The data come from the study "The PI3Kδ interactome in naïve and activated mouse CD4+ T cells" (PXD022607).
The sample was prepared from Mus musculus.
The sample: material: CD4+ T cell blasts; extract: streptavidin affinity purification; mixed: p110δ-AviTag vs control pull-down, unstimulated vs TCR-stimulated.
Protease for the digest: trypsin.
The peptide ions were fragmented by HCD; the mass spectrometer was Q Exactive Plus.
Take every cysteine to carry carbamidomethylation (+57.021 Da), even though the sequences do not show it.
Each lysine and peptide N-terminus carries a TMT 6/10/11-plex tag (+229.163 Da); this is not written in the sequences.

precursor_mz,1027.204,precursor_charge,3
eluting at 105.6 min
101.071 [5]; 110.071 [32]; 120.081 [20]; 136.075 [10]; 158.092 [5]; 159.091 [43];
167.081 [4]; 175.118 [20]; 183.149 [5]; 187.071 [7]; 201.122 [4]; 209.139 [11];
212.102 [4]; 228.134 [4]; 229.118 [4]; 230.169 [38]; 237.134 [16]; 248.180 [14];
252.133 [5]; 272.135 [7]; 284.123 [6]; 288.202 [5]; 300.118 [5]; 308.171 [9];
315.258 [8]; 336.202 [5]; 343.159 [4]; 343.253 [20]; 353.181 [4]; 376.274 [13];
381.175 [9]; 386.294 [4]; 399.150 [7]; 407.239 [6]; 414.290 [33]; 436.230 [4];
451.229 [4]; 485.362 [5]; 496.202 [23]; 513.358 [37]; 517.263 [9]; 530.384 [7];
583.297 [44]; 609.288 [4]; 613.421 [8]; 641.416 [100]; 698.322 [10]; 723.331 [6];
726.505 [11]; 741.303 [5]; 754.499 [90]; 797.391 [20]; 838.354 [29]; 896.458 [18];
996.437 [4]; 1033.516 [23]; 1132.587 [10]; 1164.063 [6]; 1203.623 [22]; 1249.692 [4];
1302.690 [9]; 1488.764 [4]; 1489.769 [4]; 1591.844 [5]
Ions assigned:
y1	175.12
y3	436.23
y4	583.30
y5	698.32
y6	797.39
y7	896.46
y8	1033.52
y8(2+)	517.26
y9	1132.59
y10	1203.62
y11	1302.69
y12	1488.76
b1	343.25
b2	414.29
b3	513.36
b4	641.42
b5	754.50
b10	1249.69
b13	1591.84
y1-NH3	158.09
y2-NH3	272.14
a1	315.26
a2	386.29
a3	485.36
a4	613.42
a5	726.51
GE internal	187.07
DL-CO internal	201.12
VH-CO internal	209.14
VQ internal	228.13
DL internal	229.12
VH internal	237.13
PPG internal	252.13
PGE internal	284.12
AVH internal	308.17
VHV internal	336.20
DLN internal	343.16
PPGE internal	381.18
PGED internal	399.15
VAVH internal	407.24
HVVD internal	451.23
PPGED internal	496.20
PPGEDL internal	609.29
immonium Q	101.07
immonium H	110.07
immonium F	120.08
immonium W	159.09
tag ion	230.17
y12+i	1489.77
Putative peptide: LAVQLPPGEDLNDWVAVHVVDFFNR (almost certain, 99%)
Elemental formula: C140[13C]4H216N35[15N]O39
Theoretical neutral mass: 3078.6130 Da
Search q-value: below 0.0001
Protein: MOB kinase activator 3A (Mob3a, Q8BSU7)
Location: 47-71
Organism: Mus musculus
Neutral mass: 3078.590 Da
Residues the ladder does not order: P6-D10, L11-D13, F23-N24